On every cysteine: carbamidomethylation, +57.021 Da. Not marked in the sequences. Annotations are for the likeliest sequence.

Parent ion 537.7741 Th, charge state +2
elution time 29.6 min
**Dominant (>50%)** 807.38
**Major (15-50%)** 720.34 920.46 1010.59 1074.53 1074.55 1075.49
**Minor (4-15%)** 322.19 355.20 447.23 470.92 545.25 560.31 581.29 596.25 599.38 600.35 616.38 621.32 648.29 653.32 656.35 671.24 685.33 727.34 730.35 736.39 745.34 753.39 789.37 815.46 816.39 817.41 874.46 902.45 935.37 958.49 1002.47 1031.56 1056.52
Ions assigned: 807.38 y7, 720.34 y6, 920.46 y8, 1074.53 prec, 560.31 y5, 447.23 y4, 902.45 y8-H2O, 355.20 b4, 685.33 internal PLSCLN, 789.37 y7-H2O
Proposed peptides:
1. GPLSCLNSAR (prob. 0.99)
Chemical formula: C43H75N15O15S; Calculated monoisotopic mass: 1073.5288 Da; Precursor mass error: +4.5 ppm; Matched intensity: 44%; Bond coverage: 5 of 9; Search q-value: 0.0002; Precursor neutral mass: 1073.534 Da; Residues whose order the peaks leave open: G1-P2, N7-R10

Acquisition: The sample was sourced from Chryseobacterium nematophagum. Recorded for this sample: material: culture supernatant (secreted proteins); time: overnight culture; extract: TCA precipitation. The peptides result from digestion with trypsin. Instrument of acquisition: timsTOF HT.